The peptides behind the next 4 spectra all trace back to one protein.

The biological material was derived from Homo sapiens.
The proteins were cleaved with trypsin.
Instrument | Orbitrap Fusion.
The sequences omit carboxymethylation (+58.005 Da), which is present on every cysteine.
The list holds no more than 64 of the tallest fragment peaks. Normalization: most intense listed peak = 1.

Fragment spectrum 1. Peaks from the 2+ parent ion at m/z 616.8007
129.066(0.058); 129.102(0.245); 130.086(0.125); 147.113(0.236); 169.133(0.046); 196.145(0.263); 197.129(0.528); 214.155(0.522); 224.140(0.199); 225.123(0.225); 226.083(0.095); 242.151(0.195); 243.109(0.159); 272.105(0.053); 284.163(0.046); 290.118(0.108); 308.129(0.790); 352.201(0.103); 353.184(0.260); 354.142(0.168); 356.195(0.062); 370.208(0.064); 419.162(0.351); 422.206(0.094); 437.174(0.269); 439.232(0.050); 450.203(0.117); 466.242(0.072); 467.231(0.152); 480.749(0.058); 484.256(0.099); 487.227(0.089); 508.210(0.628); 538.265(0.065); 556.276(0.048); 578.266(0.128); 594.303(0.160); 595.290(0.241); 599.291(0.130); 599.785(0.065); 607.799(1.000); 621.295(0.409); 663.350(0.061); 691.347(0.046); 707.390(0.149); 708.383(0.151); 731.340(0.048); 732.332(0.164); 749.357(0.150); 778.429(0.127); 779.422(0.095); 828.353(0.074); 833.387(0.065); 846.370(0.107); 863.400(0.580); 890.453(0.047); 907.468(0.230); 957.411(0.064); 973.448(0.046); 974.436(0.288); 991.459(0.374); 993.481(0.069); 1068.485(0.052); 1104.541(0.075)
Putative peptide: QLQNQLAECK (prob. 99%)
Marked peaks: 607.799 [precursor-H2O++], 308.129 [y2], 508.210 [y4], 863.400 [y7], 214.155 [a2], 621.295 [y5], 991.459 [y8], 419.162 [y3-H2O], 974.436 [y8-NH3], 437.174 [y3], 353.184 [b3-NH3], 129.102 [y1-H2O], 595.290 [b5-NH3], 147.113 [y1], 907.468 [b8-H2O], 225.123 [b2-NH3], 224.140 [b2-H2O], 242.151 [b2], 732.332 [y6-NH3], 594.303 [b5-H2O], 243.109 [internal QN], 467.231 [b4-NH3], 708.383 [b6-NH3], 749.357 [y6], 707.390 [b6-H2O], 778.429 [b7-H2O], 130.086 [y1-NH3], 290.118 [y2-H2O], 846.370 [y7-NH3], 352.201 [b3-H2O], 484.256 [b4], 779.422 [b7-NH3], 487.227 [y8-H2O++], 1104.541 [y9], 466.242 [b4-H2O], 370.208 [b3], 356.195 [internal LQN], 1068.485 [b9-H2O], 731.340 [y6-H2O], 973.448 [y8-H2O]

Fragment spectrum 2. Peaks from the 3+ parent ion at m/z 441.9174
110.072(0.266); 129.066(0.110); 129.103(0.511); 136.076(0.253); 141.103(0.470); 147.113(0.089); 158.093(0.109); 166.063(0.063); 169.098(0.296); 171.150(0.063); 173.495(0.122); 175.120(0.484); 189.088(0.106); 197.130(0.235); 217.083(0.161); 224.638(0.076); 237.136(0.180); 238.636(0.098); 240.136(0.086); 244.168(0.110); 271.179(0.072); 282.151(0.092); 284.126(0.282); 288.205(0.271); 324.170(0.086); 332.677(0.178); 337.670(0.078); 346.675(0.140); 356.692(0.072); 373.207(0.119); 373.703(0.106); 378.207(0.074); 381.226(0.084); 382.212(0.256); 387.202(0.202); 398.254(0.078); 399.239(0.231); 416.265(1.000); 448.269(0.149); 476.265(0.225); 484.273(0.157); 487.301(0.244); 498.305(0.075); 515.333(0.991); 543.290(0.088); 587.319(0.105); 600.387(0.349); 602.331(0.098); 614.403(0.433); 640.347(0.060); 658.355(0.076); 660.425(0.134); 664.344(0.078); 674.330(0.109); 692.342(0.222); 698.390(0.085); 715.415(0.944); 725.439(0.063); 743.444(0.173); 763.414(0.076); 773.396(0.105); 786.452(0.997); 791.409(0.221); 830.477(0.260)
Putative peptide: EKVHSEVVQIR (prob. 99%)
Marked peaks: 416.265 [y3], 515.333 [y4], 175.120 [y1], 614.403 [y5], 288.205 [y2], 110.072 [Imm-H], 830.477 [y7], 399.239 [y3-NH3], 476.265 [b4-H2O], 692.342 [b6-H2O], 791.409 [b7-H2O], 237.136 [internal VH], 743.444 [y6], 217.083 [internal SE], 484.273 [y8++], 346.675 [b6-H2O++], 158.093 [y1-NH3], 189.088 [internal SE-CO], 238.636 [b4-H2O++], 282.151 [b5-H2O++], 240.136 [b2-H2O], 324.170 [internal VHS], 398.254 [y3-H2O], 498.305 [y4-NH3], 271.179 [y2-NH3], 725.439 [y6-H2O]

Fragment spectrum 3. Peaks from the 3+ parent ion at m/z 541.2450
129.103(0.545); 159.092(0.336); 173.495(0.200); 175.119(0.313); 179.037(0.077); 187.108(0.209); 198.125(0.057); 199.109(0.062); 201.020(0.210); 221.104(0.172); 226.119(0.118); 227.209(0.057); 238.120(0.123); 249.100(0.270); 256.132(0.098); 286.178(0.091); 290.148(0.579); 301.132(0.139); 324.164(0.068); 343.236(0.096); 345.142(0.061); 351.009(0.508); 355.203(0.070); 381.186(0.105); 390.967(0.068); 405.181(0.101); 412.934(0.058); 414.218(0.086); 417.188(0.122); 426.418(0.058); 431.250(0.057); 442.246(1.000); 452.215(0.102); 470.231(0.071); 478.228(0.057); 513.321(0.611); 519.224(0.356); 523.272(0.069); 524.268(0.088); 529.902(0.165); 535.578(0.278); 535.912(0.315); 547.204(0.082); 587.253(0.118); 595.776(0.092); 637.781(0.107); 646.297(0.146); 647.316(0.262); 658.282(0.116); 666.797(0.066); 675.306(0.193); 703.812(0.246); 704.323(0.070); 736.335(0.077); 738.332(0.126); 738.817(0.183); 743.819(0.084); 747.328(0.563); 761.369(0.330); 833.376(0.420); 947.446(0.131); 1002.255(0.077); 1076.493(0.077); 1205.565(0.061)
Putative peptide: KSDTNEWNKNDDR (prob. 99%)
Marked peaks: 290.148 [y2], 747.328 [y12++], 519.224 [y4], 159.092 [Imm-W], 761.369 [y6], 535.912 [precursor-NH3+++ 13C], 175.119 [y1], 535.578 [precursor-NH3+++], 647.316 [y5], 703.812 [y11++], 675.306 [b6], 738.817 [y12-NH3++], 646.297 [y10++], 947.446 [y7], 587.253 [y9-NH3++], 658.282 [b6-NH3], 637.781 [y10-NH3++], 381.186 [y6++], 405.181 [y3], 595.776 [y9++], 1076.493 [y8], 324.164 [y5++], 199.109 [b2-NH3], 198.125 [b2-H2O]

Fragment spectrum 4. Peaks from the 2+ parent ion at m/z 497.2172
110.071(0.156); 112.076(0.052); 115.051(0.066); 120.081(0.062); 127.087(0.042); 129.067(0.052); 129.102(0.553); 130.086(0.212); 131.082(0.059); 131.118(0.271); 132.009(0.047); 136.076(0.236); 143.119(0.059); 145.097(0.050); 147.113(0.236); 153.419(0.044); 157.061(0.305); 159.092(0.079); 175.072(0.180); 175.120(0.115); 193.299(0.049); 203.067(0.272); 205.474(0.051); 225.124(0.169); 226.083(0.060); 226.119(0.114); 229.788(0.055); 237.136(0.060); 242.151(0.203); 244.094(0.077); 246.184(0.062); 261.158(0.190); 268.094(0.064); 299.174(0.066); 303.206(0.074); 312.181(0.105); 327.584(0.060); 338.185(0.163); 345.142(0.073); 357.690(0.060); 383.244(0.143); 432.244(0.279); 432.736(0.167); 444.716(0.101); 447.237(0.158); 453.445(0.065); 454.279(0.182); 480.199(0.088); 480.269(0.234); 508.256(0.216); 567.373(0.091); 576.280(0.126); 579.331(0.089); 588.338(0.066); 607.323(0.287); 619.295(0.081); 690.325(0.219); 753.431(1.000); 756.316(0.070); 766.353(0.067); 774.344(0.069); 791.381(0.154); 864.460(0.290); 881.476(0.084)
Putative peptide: SDTNEWNK (prob. 99%)
Marked peaks: 129.102 [y1-H2O], 203.067 [b2], 147.113 [y1], 690.325 [y5], 130.086 [y1-NH3], 261.158 [y2], 175.072 [a2], 447.237 [y3], 791.381 [y6], 576.280 [y4], 159.092 [Imm-W], 345.142 [internal TNE], 774.344 [y6-NH3]
Another precursor seems to contribute: LQGEIAHVK (2+), giving 242.151 [b2], 246.184 [y2], 299.174 [b3], 383.244 [y3], 454.279 [y4], 753.431 [y7]

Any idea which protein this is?
Ankycorbin (RAI14, Q9P0K7).

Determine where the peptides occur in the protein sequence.
KSDTNEWNKNDDR (10-22), SDTNEWNK (11-18), EKVHSEVVQIR (815-825), QLQNQLAECK (927-936).

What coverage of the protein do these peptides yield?
covered=34; length=980 residues; coverage=3%